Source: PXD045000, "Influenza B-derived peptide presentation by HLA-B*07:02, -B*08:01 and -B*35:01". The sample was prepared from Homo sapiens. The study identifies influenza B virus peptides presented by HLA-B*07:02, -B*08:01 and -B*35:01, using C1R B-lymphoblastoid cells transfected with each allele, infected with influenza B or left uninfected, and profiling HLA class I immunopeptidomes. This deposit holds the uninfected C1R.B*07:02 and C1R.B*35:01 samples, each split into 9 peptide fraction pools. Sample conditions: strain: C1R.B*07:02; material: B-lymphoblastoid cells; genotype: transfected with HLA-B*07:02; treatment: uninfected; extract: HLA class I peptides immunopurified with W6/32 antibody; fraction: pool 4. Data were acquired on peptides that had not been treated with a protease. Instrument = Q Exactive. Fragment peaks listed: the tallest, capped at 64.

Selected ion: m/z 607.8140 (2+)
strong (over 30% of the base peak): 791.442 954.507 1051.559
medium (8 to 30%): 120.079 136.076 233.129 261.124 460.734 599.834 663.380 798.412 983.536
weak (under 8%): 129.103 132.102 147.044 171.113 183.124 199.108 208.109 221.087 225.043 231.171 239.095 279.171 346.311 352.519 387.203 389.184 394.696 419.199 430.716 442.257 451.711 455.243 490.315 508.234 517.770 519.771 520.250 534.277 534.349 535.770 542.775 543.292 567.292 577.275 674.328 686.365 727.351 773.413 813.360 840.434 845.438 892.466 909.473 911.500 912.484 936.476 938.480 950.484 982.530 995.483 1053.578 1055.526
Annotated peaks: 120.079 [imm F]; 132.102 [y1]; 136.076 [imm Y]; 233.129 [a2]; 261.124 [b2]; 279.171 [y2]; 389.184 [int PYQ]; 419.199 [b6++]; 517.770 [y8-NH3++]; 577.275 [int YQER]; 663.380 [y5]; 674.328 [int PYQER]; 791.442 [y6]; 954.507 [y7]; 1051.559 [y8]
Candidate: YPYQERVFL
Probability: 99%
Other candidates: none in contention
Bonds covered: 7 of 8 | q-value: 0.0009 | From protein: Phosphoinositide 3-kinase regulatory subunit 6 (PIK3R6, Q5UE93) | Protein's organism: Homo sapiens | Precursor neutral mass: 1213.613 Da